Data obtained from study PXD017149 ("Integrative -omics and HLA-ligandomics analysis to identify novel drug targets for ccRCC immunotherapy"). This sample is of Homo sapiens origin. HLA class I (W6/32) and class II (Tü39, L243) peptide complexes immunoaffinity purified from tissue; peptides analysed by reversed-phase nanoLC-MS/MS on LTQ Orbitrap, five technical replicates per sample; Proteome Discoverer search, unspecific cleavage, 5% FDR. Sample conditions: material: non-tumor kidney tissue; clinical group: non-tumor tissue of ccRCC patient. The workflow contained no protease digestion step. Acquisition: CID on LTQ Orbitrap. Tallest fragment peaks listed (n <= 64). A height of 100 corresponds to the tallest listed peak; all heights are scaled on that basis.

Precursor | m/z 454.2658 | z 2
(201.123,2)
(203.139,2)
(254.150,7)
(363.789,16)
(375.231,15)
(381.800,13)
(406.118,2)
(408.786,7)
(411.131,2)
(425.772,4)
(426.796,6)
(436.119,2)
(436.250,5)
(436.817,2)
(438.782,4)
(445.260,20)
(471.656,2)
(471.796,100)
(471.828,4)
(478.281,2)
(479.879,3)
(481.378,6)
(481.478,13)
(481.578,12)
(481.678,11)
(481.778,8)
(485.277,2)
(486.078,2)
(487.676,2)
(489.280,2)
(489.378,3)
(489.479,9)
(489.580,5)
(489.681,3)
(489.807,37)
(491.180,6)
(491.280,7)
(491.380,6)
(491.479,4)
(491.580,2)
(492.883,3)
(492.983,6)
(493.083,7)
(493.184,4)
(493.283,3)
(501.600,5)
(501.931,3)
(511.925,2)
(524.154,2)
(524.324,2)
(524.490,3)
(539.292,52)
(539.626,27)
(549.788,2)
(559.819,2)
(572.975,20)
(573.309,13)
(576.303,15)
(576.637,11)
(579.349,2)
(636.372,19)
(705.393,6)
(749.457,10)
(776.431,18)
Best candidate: GTIGKFTAL
Certainty: 95%
Modifications: none
Elemental formula: C42H70N10O12
Share of listed intensity explained: 17%
Backbone bonds with an ion: 5 of 8
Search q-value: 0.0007
Protein match: Solute carrier family 23 member 1 (SLC23A1, Q9UHI7)
Measured neutral mass: 906.517 Da
Explained peaks:
ion	m/z
y2	203.139
y5	579.349
y6	636.372
y7	749.457
y7^2	375.231
b7	705.393
b8	776.431
b3-H2O	254.150
precursor-H2O^2	445.260